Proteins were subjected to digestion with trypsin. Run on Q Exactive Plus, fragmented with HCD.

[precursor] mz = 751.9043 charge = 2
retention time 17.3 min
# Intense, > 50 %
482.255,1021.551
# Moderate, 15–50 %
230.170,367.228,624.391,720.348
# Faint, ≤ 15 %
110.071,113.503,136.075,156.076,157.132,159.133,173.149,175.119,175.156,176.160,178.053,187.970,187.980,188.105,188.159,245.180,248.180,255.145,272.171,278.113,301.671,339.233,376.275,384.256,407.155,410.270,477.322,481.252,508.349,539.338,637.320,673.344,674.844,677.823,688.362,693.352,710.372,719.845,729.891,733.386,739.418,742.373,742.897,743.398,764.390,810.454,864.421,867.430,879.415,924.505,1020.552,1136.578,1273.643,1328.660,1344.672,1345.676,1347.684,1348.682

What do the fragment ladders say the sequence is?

The precursor's neutral mass is 1501.794 Da, given m/z 751.9043 and charge 2+.

Here is the y series, read from the C-terminus and starting from water plus a proton (19.018):
y1 376.275: +357.257 = K(+229.16)
y2 477.322: +101.047 = T
y3 624.391: +147.069 = F
y4 739.418: +115.027 = D
y5 810.454: +71.036 = A
y6 924.505: +114.051 = N
y7 1021.551: +97.046 = P
y8 1136.578: +115.027 = D
The whole peptide (MH+) lies 366.22 above the last y ion, matching H with the terminal +229.16

b series (read from the N-terminus; start 1.007, a proton):
b1 367.228: +366.221 = H with the terminal +229.16
b2 482.255: +115.027 = D
b4 693.352: +211.097 = possibly N + P (order not shown)
b5 764.390: +71.038 = A
b6 879.415: +115.025 = D
What is left from the last b ion to MH+ less water: 605.38 = a stretch of undetermined residues

The peptide matched here is [+229.1629]-HDPNADFTK[+229.1629]; its mass is calculated as 1501.793 Da.

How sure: 99%
Peak annotations:
mz,ion
482.255,b2
1021.551,y7
230.170,tag ion
624.391,y3
367.228,b1
376.275,y1
1136.578,y8
879.415,b6
477.322,y2
339.233,a1
743.398,prec-H2O²⁺ isotope
739.418,y4
742.897,prec-H2O²⁺
810.454,y5
110.071,Imm-H
693.352,b4
764.390,b5
924.505,y6